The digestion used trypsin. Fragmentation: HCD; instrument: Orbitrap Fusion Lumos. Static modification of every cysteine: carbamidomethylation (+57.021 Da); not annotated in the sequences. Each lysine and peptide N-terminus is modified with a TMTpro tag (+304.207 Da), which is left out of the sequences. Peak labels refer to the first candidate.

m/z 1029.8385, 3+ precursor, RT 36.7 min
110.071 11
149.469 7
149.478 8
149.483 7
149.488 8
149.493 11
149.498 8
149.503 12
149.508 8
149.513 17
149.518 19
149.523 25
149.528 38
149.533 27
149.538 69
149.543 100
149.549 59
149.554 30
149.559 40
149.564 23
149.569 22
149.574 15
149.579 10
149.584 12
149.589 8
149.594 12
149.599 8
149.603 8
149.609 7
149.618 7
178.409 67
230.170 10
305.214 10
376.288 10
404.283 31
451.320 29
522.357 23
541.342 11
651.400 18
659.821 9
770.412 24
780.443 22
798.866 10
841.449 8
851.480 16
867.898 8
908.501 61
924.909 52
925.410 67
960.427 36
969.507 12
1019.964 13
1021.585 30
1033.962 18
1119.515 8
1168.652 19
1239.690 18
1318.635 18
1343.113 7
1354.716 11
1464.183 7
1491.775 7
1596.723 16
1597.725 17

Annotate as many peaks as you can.
110.07 imm. H | 305.21 intact tag | 376.29 a1+ | 404.28 b1+ | 451.32 y1+ | 522.36 y2+ | 541.34 b2+ | 651.40 y3+ | 659.82 b9++ | 770.41 b4+ | 780.44 y4+ | 798.87 b11++ | 841.45 b5+ | 851.48 y5+ | 908.50 y6+ | 924.91 b13++ | 925.41 b13++ 13C | 960.43 b14++ | 969.51 b6+ | 1021.59 y7+ | 1033.96 b15++ | 1168.65 y8+ | 1239.69 y9+ | 1318.64 b9+ | 1354.72 y10+ | 1491.78 y11+ | 1596.72 b11+ | 1597.73 b11+ 13C

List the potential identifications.
1. VHNDAQSFDYDHDAFLGAEEAK, 99%

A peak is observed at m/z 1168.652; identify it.
The ion y8+ accounts for m/z 1168.652: the last 8 residues (FLGAEEAK), charge 1+.